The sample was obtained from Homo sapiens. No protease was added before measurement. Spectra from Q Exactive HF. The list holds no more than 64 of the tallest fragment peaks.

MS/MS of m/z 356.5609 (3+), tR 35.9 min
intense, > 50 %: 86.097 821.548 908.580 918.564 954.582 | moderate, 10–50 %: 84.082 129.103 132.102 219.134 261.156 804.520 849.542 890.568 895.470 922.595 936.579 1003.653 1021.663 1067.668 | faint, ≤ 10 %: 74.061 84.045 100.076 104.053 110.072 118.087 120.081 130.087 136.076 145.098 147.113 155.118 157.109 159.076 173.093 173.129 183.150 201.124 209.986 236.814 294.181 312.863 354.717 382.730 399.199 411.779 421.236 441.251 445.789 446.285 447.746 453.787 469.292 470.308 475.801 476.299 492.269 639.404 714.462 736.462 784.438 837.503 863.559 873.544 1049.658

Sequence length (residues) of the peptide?
Residues: 9.

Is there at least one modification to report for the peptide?
No, none.

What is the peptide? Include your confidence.
RPTRKPLSL
Confidence: 0.99
Competing matches: -

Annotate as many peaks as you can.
{"a7": 821.55, "imm(L/I)": 86.10, "a8": 908.58, "b8-H2O": 918.56, "b7": 849.54, "prec": 1067.67, "y1": 132.10, "b8": 936.58, "y2": 219.13, "imm(K-NH3)": 84.08, "y2-H2O": 201.12, "b5": 639.40, "imm(T)": 74.06, "b6": 736.46}

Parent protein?
tRNA 2'-phosphotransferase 1 (TRPT1, Q86TN4), residues 221 to 229.

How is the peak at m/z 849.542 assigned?
That's b7 at m/z 849.542, in other words the first 7 residues (RPTRKPL), charge 1+.

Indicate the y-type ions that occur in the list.
y1 and y2.

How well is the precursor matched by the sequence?
The m/z should be 356.5610 in theory, so the error is -0.2 ppm.